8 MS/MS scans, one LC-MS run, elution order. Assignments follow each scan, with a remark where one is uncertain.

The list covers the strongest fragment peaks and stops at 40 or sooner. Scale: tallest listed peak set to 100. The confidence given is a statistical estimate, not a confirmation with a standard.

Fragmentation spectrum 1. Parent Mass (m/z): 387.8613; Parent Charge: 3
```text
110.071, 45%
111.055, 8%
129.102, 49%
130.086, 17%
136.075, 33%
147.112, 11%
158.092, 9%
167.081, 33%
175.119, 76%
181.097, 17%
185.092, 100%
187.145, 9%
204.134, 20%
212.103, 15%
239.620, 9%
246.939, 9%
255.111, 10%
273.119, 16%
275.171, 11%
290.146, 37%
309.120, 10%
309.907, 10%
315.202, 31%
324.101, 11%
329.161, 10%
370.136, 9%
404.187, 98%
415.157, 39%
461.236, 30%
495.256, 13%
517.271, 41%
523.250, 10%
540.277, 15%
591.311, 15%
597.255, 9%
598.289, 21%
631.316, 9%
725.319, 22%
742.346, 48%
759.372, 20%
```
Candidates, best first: not identified

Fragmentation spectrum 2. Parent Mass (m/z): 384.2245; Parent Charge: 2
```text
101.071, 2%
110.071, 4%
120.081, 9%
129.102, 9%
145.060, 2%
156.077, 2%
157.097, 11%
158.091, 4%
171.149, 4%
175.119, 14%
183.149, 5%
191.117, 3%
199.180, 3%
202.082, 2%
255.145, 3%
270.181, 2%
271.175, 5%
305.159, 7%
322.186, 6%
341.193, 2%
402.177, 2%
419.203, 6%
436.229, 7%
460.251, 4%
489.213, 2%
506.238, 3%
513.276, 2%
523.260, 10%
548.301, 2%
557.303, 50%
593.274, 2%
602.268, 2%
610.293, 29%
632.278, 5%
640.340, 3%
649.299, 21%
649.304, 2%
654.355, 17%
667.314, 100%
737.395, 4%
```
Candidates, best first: unidentified

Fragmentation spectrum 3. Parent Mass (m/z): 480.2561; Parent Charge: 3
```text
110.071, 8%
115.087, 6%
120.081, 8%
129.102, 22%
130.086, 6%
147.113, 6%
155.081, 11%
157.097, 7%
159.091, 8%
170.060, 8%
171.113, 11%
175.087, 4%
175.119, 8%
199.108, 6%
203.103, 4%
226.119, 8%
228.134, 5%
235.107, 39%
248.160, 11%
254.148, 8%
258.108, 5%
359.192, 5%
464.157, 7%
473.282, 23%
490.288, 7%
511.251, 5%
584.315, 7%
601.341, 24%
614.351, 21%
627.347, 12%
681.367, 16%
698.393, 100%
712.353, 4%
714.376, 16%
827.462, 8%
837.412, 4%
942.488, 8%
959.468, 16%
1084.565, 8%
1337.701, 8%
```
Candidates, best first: unidentified

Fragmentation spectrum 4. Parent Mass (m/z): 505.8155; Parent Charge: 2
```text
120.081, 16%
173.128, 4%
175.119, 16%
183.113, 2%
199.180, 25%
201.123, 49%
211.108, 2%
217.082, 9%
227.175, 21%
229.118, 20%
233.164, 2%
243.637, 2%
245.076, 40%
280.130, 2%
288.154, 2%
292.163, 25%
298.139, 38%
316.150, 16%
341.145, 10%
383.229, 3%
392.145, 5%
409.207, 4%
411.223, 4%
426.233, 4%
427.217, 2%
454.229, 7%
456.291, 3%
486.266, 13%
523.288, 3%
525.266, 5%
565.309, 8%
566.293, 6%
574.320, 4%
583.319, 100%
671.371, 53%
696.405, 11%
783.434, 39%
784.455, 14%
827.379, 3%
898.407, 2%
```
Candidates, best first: no peptide assigned
A peptide near this m/z would explain some peaks: DLSLPPVDR [z=2] - y1 (175.119); b2 (229.118); b3 (316.150); y4 (486.266); y5 (583.319); y6 (696.405); y7 (783.434)

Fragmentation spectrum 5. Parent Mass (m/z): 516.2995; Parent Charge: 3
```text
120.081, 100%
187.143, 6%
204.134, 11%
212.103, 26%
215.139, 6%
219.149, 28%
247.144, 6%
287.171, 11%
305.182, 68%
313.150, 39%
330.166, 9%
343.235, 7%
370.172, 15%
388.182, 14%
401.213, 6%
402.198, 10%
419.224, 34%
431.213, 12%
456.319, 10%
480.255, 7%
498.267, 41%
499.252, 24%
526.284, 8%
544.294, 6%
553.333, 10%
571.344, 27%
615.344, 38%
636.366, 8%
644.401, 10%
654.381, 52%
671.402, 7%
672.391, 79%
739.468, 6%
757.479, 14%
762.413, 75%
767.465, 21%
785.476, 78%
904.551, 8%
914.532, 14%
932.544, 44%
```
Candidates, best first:
- ALLLNELGGFTITGK | 40%
Assigned peaks: imm F (120.081); y2 (204.134); y3-18 (287.171); y3 (305.182); b6-18 (636.366); b6 (654.381); a7 (739.468); y8-18 (762.413); b7 (767.465)

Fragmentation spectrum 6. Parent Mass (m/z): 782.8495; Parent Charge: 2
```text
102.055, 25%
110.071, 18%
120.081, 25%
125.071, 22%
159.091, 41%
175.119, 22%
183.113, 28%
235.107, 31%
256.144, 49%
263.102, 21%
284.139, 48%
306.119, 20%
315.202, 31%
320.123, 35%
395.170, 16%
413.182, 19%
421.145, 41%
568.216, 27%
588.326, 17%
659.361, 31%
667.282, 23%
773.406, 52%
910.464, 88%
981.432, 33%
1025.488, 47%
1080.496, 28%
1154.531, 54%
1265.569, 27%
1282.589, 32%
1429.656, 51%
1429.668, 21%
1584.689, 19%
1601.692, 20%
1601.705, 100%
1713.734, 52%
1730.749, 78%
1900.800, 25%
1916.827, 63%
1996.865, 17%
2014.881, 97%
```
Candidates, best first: no confident match
A peptide near this m/z would explain some peaks: LSEPWEGDFQEDHNANLWR [z=3] - y1 (175.119); y4 (588.326); y5 (659.361); y6 (773.406); y7 (910.464); y8 (1025.488); y9 (1154.531); y10 (1282.589); y11 (1429.656); y13 (1601.705); y14 (1730.749); y15 (1916.827)

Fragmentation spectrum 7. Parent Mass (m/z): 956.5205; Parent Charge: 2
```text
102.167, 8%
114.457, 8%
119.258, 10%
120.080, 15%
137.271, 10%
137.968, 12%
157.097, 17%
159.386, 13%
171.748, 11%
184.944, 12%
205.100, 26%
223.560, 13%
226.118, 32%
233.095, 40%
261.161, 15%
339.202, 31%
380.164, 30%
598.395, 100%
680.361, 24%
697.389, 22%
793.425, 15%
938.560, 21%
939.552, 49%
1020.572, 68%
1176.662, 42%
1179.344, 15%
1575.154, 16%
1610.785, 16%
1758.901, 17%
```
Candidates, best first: not identified

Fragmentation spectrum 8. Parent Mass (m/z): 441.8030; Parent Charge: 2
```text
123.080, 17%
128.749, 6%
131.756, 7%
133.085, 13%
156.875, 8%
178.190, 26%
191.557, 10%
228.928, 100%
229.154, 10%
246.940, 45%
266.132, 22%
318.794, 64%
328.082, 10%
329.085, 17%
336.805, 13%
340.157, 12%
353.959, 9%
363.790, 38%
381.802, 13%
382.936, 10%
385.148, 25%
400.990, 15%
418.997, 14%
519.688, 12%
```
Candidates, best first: unidentified

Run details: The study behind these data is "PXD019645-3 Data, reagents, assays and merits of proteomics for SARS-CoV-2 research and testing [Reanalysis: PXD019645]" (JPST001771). Experimental condition: material: cells. The protease here was trypsin. The experiment used Orbitrap Fusion Lumos as its mass spectrometer.